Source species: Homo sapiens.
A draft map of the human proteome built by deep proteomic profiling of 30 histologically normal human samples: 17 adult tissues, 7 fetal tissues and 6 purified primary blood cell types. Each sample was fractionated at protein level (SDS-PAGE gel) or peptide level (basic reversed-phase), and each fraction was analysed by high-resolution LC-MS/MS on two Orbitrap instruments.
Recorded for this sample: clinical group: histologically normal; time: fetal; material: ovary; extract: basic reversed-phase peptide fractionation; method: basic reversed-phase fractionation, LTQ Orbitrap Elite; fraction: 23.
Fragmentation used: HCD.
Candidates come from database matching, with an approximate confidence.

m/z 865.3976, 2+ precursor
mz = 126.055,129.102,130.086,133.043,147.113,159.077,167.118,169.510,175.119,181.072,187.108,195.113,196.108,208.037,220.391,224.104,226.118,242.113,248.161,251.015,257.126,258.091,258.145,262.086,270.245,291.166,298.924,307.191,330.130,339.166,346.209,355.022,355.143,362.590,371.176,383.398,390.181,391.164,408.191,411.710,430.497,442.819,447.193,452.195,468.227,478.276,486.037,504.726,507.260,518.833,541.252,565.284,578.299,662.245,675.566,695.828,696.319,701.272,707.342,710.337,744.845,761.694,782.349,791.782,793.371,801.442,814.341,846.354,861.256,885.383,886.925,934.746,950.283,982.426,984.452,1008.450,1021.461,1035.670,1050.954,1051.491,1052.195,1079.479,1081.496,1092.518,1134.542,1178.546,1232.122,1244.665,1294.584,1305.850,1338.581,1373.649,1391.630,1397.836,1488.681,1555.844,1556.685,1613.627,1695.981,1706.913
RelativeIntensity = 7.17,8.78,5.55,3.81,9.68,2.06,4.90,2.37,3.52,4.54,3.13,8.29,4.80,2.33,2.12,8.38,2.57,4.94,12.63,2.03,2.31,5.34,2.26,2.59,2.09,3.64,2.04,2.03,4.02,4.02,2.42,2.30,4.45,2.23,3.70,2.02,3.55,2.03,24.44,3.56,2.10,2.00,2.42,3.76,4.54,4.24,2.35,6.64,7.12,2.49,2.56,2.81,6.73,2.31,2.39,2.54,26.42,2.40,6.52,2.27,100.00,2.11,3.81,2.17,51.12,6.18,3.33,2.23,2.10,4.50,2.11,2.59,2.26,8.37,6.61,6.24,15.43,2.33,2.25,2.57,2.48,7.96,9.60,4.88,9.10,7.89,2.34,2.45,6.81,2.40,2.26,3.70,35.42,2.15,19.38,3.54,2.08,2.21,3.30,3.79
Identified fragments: 147.11 [y1 +K]; 248.16 [y2 +T]; 408.19 [y3 +C[+57.0215]]; 507.26 [y4 +V]; 578.30 [y5 +A]; 707.34 [y6 +E]; 1021.46 [y9 +GQE]; 1134.54 [y10 +L]; 1294.58 [y11 +C[+57.0215]]; 1391.63 [y12 +P]; 696.32 [y12^2+]; 1488.68 [y13 +P]; 744.85 [y13^2+]; 793.37 [y14^2+ +P]; 242.11 [b3 +GSP]; 339.17 [b4 +P]; 129.10 [y1-18]; 130.09 [y1-17]; 390.18 [y3-18]; 391.16 [y3-17]; 224.10 [b3-18]; 167.12 [int. PP-28]; 195.11 [int. PP]; 258.09 [int. PC[+57.0215]]; 262.09 [int. C[+57.0215]T]; 330.13 [int. EEA]; 355.14 [int. PPC[+57.0215]]; 371.18 [int. PC[+57.0215]L]; 452.20 [int. PPPC[+57.0215]]; 468.23 [int. PPC[+57.0215]L]; 565.28 [int. PPPC[+57.0215]L]; 133.04 [imm. C(cam)]
Best hit: GSPPPC[+57.0215]LGQEEAVC[+57.0215]TK - 99%
PTMs: carbamidomethylation on C6 and carbamidomethylation on C14; Chemical formula: C71H116N20O26S2; Explained intensity: 65%; Backbone bonds with an ion: 12 of 15; Protein match: A-kinase anchor protein 12 (AKAP12, Q02952); Position in protein: 1394-1409